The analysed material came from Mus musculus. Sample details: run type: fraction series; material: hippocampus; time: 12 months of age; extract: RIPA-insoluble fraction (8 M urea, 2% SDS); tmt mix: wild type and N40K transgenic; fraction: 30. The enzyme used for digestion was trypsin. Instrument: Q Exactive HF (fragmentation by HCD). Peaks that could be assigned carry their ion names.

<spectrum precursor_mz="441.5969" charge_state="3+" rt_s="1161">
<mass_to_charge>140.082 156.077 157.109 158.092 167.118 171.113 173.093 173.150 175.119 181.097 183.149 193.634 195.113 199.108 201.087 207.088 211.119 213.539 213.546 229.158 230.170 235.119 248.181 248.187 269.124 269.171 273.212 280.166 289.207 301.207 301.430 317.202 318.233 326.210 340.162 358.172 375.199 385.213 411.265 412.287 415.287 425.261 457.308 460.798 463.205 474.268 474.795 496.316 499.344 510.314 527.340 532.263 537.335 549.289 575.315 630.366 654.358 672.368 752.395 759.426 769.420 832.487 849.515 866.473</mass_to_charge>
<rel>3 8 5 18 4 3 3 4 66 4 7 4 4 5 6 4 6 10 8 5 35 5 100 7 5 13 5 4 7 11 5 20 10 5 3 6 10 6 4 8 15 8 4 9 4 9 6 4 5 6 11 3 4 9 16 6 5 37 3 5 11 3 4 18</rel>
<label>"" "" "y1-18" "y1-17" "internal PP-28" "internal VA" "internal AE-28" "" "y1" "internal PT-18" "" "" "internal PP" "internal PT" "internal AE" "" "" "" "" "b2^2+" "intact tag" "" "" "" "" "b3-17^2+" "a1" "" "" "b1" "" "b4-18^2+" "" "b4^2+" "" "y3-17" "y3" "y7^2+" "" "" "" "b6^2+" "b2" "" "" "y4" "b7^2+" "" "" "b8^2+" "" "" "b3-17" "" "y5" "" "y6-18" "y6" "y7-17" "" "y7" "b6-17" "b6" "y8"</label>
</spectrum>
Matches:
  (tmt)-ARPPPTVAER (99%)
Molecular formula: C55[13C]4H100N17[15N]O16
Calculated monoisotopic mass: 1321.7669 Da
Error: +1.5 ppm
Intensity explained: 57%
Bonds covered: 9 of 9
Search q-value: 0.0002
Taxon: Mus musculus